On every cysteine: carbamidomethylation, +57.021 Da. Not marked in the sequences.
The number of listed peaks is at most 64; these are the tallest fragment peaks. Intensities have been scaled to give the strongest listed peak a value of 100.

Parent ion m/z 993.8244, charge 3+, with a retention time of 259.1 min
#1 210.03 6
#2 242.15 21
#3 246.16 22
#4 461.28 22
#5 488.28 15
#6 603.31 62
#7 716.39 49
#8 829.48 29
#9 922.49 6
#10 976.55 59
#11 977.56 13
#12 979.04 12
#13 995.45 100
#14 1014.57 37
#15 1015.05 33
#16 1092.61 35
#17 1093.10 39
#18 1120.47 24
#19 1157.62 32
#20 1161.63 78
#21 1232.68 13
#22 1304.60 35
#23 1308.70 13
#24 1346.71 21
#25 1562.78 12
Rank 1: AGYDNELDELLAISENAGQFLIDLEAR (confidence 90%)
Mods: none
Molecular formula: C130H203N33O47
Calculated mass: 2978.4509 Da
Error: +0.2 ppm
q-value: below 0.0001
Source protein: DNA mismatch repair protein MutS (mutS, Q88ME7)
Position in protein: 426-452
Taxon: Pseudomonas putida
Precursor neutral mass: 2978.451 Da
Order not fixed by the main ion series: A1-L10, L11-A12, S14-E15, G18-Q19, L24-E25, A26-R27
Fragment ions: y10 (1161.63) | y5 (603.31) | y8 (976.55) | y6 (716.39) | b12 (1304.60) | y7 (829.48) | b10 (1120.47) | y2 (246.16) | y12 (1346.71) | y4 (488.28) | y11 (1232.68) | y14 (1562.78)

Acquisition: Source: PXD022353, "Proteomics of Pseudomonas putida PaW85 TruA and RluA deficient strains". This one is from Pseudomonas putida KT2440. Cleavage enzyme: trypsin. Data were collected on LTQ Orbitrap XL.